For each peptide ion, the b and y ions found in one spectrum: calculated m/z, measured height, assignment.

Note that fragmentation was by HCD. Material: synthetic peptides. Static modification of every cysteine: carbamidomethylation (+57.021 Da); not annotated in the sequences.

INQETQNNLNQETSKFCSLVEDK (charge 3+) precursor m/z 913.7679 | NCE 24
228.13: 48 = b2
262.14: 10 = y2
356.19: 34 = b3
391.18: 11 = y3
485.24: 20 = b4
490.25: 10 = y4
606.80: 8 = y10^2
657.32: 11 = y11^2
690.37: 9 = y6
714.34: 9 = b6
785.87: 14 = y13^2
842.90: 39 = y14^2
850.40: 10 = y7
899.44: 29 = y15^2
956.46: 28 = y16^2
997.47: 14 = y8
1013.48: 68 = y17^2
1068.98: 18 = b18^2
1077.51: 35 = y18^2
1128.03: 100 = y19^2
1192.56: 85 = y20^2
1256.58: 42 = y21^2
1313.61: 14 = y22^2
1313.64: 14 = y11

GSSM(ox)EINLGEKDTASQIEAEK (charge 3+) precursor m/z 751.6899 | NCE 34
145.06: 16 = b2
147.11: 100 = y1
276.16: 16 = y2
347.19: 54 = y3
476.24: 36 = y4
589.32: 29 = y5
610.31: 12 = y11^2
703.34: 33 = y13^2
717.38: 19 = y6
759.89: 24 = y14^2
804.41: 55 = y7
816.91: 40 = y15^2
873.45: 23 = y16^2
875.45: 40 = y8
937.97: 22 = y17^2
976.49: 36 = y9
1091.52: 40 = y10
1219.62: 18 = y11
1405.68: 18 = y13

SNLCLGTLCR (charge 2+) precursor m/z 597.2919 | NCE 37
175.12: 20 = y1
202.08: 100 = b2
315.17: 32 = b3
335.15: 8 = y2
360.20: 1 = y6^2
440.21: 1 = y7^2
448.23: 9 = y3
475.20: 2 = b4
549.28: 12 = y4
606.30: 96 = y5
719.39: 70 = y6
879.42: 74 = y7
992.50: 21 = y8

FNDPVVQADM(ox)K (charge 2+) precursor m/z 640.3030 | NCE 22
147.11: 5 = y1
262.12: 57 = b2
294.15: 18 = y2
377.15: 100 = b3
403.71: 1 = y7^2
409.18: 14 = y3
452.23: 36 = y8^2
474.20: 4 = b4
480.21: 28 = y4
509.75: 31 = y9^2
566.77: 9 = y10^2
573.27: 16 = b5
608.27: 49 = y5
672.34: 24 = b6
707.34: 33 = y6
800.39: 10 = b7
806.41: 10 = y7
871.43: 4 = b8
903.46: 90 = y8
986.46: 5 = b9
1018.49: 43 = y9
1132.53: 4 = y10
1133.49: 3 = b10

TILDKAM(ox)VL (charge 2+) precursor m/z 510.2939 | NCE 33
132.10: 8 = y1
215.14: 54 = b2
231.17: 7 = y2
328.22: 1 = b3
378.21: 7 = y3
395.21: 2 = b7^2
449.24: 4 = y4
571.34: 1 = b5
577.34: 12 = y5
642.38: 5 = b6
692.36: 25 = y6
789.42: 9 = b7
805.45: 100 = y7
888.49: 2 = b8
918.53: 2 = y8

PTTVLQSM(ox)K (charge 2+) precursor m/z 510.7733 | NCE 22
147.11: 15 = y1
199.11: 69 = b2
294.15: 6 = y2
300.16: 14 = b3
399.22: 18 = b4
462.25: 6 = y8^2
509.24: 30 = y4
512.31: 17 = b5
622.32: 54 = y5
640.37: 12 = b6
721.39: 25 = y6
822.44: 100 = y7
923.49: 44 = y8

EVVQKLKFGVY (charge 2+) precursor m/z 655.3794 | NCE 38
182.08: 56 = y1
229.12: 100 = b2
281.15: 16 = y2
328.19: 12 = b3
338.17: 3 = y3
427.76: 3 = y7^2
456.25: 3 = b4
485.24: 9 = y4
515.31: 2 = b9^2
541.32: 8 = y9^2
584.34: 2 = b5
613.33: 50 = y5
697.42: 10 = b6
726.42: 32 = y6
825.52: 2 = b7
854.51: 43 = y7
972.59: 2 = b8
982.57: 11 = y8
1029.61: 2 = b9
1081.64: 11 = y9

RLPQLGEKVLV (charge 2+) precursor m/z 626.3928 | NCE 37
118.09: 2 = y1
231.17: 13 = y2
270.19: 13 = b2
304.70: 2 = b5^2
333.21: 2 = b6^2
367.25: 1 = b3
458.33: 1 = y4
461.78: 3 = b8^2
495.30: 26 = b4
511.31: 48 = b9^2
567.85: 8 = b10^2
608.39: 22 = b5
665.41: 26 = b6
794.45: 100 = b7
922.55: 51 = b8
1021.62: 8 = b9

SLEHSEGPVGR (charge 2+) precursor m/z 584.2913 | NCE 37
175.12: 8 = y1
201.12: 19 = b2
232.14: 9 = y2
330.17: 2 = b3
331.21: 1 = y3
419.19: 1 = b8^2
419.71: 43 = y8^2
428.26: 10 = y4
467.22: 9 = b4
484.23: 6 = y9^2
485.28: 50 = y5
540.78: 2 = y10^2
554.26: 4 = b5
614.33: 29 = y6
701.36: 100 = y7
740.32: 4 = b7
838.42: 35 = y8
936.44: 1 = b9
967.46: 21 = y9

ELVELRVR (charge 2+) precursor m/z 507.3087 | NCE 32
175.12: 72 = y1
243.13: 74 = b2
272.19: 76 = y4^2
274.19: 18 = y2
336.71: 11 = y5^2
342.20: 15 = b3
386.25: 46 = y6^2
430.29: 10 = y3
442.79: 100 = y7^2
471.24: 6 = b4
543.37: 25 = y4
672.42: 37 = y5
740.43: 27 = b6
771.48: 36 = y6
839.50: 22 = b7

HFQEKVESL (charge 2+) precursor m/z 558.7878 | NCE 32
110.07: 100 = immonium H
132.10: 25 = y1
219.13: 43 = y2
285.13: 57 = b2
335.67: 3 = b5^2
348.18: 5 = y3
385.20: 38 = b6^2
413.19: 10 = b3
447.24: 3 = y4
449.72: 28 = b7^2
493.24: 18 = b8^2
542.24: 44 = b4
575.34: 9 = y5
670.33: 30 = b5
704.38: 8 = y6
769.40: 16 = b6
832.44: 17 = y7
898.44: 24 = b7
979.51: 19 = y8

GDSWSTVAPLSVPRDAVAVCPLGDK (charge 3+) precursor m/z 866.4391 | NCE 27
147.11: 2 = y1
173.06: 2 = b2
260.09: 3 = b3
262.14: 1 = y2
319.16: 3 = y3
446.17: 4 = b4
529.30: 9 = y5
533.20: 4 = b5
634.25: 3 = b6
689.33: 7 = y6
699.36: 10 = y13^2
733.32: 4 = b7
748.90: 3 = y14^2
788.40: 2 = y7
792.41: 5 = y15^2
804.35: 3 = b8
848.96: 1 = y16^2
859.43: 4 = y8
897.48: 87 = y17^2
933.00: 100 = y18^2
958.50: 1 = y9
982.54: 36 = y19^2
1029.54: 2 = y10
1033.06: 33 = y20^2
1076.58: 54 = y21^2
1169.61: 2 = y22^2
1200.59: 1 = b12
1226.10: 1 = b24^2
1397.72: 2 = y13